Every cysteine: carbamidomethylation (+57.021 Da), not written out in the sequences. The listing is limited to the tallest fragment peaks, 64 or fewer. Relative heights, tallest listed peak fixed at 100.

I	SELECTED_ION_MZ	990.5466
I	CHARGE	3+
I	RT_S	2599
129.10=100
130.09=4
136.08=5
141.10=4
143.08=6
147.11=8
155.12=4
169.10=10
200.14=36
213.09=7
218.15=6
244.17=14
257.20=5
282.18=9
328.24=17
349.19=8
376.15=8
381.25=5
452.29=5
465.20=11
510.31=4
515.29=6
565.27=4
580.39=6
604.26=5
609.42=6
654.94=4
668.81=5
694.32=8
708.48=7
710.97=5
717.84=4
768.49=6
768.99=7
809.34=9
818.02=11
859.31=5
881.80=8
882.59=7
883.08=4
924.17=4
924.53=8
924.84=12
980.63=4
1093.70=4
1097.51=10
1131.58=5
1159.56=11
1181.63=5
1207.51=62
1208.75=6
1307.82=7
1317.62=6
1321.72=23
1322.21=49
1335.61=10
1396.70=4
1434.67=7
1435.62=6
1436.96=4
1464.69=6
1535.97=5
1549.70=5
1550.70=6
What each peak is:
mz,ion
147.11,y1 +K
218.15,y2 +A
349.19,y3 +M
565.27,y5 +TD
694.32,y6 +E
809.34,y7 +D
1207.51,y10 +PWD
604.26,y10++
1335.61,y11 +K
1434.67,y12 +V
717.84,y12++
1549.70,y13 +D
1131.58,y20++
1321.72,y24++
200.14,b2 +AK
328.24,b3 +K
609.42,b6 +PAL
708.48,b7 +V
710.97,b14++
1535.97,b15 +D
768.49,b15++
818.02,b16++ +V
129.10,y1-H2O
130.09,y1-NH3
141.10,int PA-CO
169.10,int PA
257.20,int KK
282.18,int PAL
381.25,int PALV
452.29,int PALVA
580.39,int PALVAK
768.99,b15++ M+1
1550.70,y13 M+1
Plausible peptides:
1. AKKPALVAKSSILLDVKPWDDETDMAK	very strong
Modifications: none
Molecular formula: C133H221N33O41S
Theoretical neutral mass: 2968.5943 Da
Share of listed intensity explained: 63%
Backbone bonds with an ion: 14 of 26
Protein match: Elongation factor 1-beta (EEF1B2, P24534)
Species: Homo sapiens
Residues the ladder does not order: A1-K2, P4-L6, A8-L14, P18-D20, T23-D24

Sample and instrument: organism=Homo sapiens. The digestion used trypsin. Spectra were acquired by HCD fragmentation.